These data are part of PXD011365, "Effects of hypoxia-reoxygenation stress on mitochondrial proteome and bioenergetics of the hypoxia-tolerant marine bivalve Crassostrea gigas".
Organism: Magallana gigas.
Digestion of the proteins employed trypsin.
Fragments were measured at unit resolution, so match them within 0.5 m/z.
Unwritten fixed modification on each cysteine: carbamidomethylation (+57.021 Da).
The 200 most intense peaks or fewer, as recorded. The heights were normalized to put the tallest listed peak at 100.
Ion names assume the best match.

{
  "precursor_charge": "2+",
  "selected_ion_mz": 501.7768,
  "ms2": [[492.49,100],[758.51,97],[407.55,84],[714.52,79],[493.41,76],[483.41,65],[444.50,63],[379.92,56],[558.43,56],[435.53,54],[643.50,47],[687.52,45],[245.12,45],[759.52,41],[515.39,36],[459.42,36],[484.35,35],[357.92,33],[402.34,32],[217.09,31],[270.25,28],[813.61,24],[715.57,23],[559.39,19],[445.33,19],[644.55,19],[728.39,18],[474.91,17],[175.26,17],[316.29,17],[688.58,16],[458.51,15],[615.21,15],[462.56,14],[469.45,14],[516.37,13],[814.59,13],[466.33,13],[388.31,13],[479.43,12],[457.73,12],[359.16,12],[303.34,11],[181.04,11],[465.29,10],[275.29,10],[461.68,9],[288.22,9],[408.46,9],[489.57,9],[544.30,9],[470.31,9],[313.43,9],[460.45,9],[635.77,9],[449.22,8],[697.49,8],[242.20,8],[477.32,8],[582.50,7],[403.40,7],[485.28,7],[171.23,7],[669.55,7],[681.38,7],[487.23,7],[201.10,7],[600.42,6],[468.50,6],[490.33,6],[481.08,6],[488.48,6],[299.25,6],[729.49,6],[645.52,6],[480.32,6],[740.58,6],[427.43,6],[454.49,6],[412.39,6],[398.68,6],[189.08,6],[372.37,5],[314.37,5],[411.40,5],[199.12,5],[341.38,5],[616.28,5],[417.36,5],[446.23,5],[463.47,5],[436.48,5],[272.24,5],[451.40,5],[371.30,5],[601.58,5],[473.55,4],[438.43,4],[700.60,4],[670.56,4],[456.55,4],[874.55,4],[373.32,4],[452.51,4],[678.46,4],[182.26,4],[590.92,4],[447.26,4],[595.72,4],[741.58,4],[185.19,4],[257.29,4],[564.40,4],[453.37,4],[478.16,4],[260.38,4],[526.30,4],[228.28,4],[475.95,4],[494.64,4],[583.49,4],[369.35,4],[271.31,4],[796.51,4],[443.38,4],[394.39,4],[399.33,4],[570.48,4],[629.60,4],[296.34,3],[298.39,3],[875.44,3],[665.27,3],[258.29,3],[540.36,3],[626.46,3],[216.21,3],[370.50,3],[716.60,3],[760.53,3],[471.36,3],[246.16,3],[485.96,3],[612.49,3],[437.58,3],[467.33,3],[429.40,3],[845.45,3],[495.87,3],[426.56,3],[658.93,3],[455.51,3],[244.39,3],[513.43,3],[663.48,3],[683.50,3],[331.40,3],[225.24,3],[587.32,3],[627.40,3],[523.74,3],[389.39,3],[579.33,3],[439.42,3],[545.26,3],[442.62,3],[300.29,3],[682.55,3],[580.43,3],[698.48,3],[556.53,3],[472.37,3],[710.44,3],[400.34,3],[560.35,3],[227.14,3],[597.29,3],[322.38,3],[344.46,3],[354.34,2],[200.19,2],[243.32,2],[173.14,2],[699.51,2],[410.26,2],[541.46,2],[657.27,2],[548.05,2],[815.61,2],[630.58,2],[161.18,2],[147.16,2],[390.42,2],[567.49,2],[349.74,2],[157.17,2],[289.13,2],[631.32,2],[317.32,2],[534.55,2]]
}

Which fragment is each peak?
492.49: parent-H2O²⁺ | 758.51: y7 | 444.50: y8²⁺ | 379.92: y7²⁺ | 558.43: y5 | 687.52: y6 | 245.12: b2 | 759.52: y7 13C | 459.42: y4 | 217.09: a2 | 559.39: y5 13C | 728.39: b7 | 316.29: b3 | 688.58: y6 13C | 615.21: b6 | 388.31: y3 | 275.29: y2 | 288.22: a3 | 544.30: b5 | 460.45: y4 13C | 729.49: b7 13C | 616.28: b6 13C | 526.30: b5-H2O | 389.39: y3 13C | 545.26: b5 13C | 227.14: b2-H2O | 597.29: b6-H2O | 147.16: y1

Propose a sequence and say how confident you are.
DEAEVALKK - 99%

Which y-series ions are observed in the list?
y1, y2, y3, y4, y5, y6, y7 and y8.